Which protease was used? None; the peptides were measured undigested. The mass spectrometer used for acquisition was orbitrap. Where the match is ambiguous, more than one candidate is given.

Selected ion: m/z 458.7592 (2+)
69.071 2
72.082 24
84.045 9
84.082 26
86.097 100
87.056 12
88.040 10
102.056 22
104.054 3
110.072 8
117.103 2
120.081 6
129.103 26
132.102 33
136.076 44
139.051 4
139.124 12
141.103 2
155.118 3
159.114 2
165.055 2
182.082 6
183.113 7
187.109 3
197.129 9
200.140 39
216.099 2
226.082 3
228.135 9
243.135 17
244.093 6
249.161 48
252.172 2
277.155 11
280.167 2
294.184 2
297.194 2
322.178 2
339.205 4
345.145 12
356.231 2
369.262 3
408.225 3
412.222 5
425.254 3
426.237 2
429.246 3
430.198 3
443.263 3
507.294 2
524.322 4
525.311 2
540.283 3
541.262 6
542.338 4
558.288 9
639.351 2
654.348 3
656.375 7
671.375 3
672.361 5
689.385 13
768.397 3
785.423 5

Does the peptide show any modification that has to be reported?
None to report.

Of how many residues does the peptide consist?
Residue count: 8.

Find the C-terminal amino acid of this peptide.
Leucine or isoleucine, symbol L/I.

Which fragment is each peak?
132.10 (y1 +L), 689.39 (y6), 228.14 (b2 +NL), 356.23 (b3 +K), 443.26 (b4 +S), 656.38 (b6 +VN), 785.42 (b7 +E), 243.14 (y2-H2O), 671.38 (y6-H2O), 672.36 (y6-NH3), 339.21 (b3-NH3), 425.25 (b4-H2O), 426.24 (b4-NH3), 524.32 (b5-H2O), 639.35 (b6-NH3), 768.40 (b7-NH3), 87.06 (a1), 200.14 (a2), 159.11 (internal SV-CO), 187.11 (internal SV), 216.10 (internal NE-CO), 226.08 (internal NE-H2O), 244.09 (internal NE), 429.25 (internal KSVN), 430.20 (internal SVNE), 72.08 (imm. V), 84.05 (imm. E-H2O), 84.08 (imm. K-NH3), 86.10 (imm. L/I), 102.06 (imm. E)

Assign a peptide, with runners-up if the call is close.
NLKSVNEL (near certain, 99%)

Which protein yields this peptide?
Large ribosomal subunit protein uL30 (RPL7, P18124), residues 146 to 153.

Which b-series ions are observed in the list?
b2, b3, b4, b6 and b7.

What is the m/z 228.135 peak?
m/z 228.135: b2, the first 2 residues (NL), charge 1+.

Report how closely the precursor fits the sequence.
The theoretical m/z is 458.7585, which gives an error of +1.4 ppm.